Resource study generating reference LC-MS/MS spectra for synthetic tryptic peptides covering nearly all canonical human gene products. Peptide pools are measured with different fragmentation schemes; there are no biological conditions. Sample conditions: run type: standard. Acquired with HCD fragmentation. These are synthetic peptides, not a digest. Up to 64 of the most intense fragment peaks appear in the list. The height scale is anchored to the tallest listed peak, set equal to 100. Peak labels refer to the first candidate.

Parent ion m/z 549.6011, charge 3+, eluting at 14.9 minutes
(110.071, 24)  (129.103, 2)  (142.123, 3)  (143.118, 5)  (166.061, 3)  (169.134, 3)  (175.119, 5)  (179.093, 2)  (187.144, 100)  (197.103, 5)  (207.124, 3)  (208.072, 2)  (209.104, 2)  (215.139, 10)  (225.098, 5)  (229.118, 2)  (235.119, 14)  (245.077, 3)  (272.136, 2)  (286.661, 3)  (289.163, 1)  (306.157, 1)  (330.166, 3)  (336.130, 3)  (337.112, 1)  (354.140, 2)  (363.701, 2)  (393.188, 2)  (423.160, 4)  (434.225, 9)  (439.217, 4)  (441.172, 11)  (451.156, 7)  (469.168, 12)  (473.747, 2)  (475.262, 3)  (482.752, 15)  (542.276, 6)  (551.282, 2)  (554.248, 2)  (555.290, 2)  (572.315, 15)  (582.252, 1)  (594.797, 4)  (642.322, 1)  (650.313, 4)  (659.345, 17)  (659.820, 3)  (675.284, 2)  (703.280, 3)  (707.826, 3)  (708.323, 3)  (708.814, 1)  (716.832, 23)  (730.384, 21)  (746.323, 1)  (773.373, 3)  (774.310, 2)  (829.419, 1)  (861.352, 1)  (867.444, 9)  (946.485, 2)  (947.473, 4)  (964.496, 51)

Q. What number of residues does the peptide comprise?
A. A total of 15 residues.

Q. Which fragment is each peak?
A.
  175.119 y1
  289.163 y2
  475.262 y4
  572.315 y5
  286.661 y5++
  659.345 y6
  730.384 y7
  867.444 y8
  434.225 y8++
  964.496 y9
  482.752 y9++
  551.282 y10++
  594.797 y11++
  716.832 y13++
  773.373 y14++
  215.139 b2
  330.166 b3
  272.136 y2-NH3
  555.290 y5-NH3
  642.322 y6-NH3
  946.485 y9-H2O
  947.473 y9-NH3
  473.747 y9-H2O++
  542.276 y10-H2O++
  650.313 y12-H2O++
  707.826 y13-H2O++
  708.323 y13-NH3++
  187.144 a2
  197.103 SH-CO internal
  207.124 HP-CO internal
  209.104 HA internal
  225.098 SH internal
  229.118 LD internal
  235.119 HP internal
  245.077 DE internal
  306.157 PHA internal
  336.130 ESH-H2O internal
  354.140 ESH internal
  393.188 PHAS internal
  469.168 DESH internal
  110.071 imm. H

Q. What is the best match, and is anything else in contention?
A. TLDESHPHASPSVNR [99%]

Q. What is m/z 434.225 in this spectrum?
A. m/z 434.225 is y8++: the last 8 residues (HASPSVNR), charge 2+.